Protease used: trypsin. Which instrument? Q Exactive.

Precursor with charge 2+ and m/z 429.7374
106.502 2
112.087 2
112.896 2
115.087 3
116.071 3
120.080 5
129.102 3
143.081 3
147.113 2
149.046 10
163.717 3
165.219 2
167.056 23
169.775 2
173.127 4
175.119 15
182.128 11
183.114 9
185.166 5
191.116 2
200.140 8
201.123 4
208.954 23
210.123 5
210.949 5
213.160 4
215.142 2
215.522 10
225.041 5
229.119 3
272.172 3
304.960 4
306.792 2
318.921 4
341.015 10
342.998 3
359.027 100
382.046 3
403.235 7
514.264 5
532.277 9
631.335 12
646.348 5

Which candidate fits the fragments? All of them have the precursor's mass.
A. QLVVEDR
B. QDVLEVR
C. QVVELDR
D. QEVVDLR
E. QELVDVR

C fits best. Matched ions (b and y): 1 for A, 2 for B, 4 for C, 2 for D and 1 for E.

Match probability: 95%
Fragment ions: imm(R-NH3) at 112.09, y1 at 175.12, a2 at 200.14, b2-H2O at 210.12, y3 at 403.24, y4-H2O at 514.26, y4 at 532.28, y5 at 631.34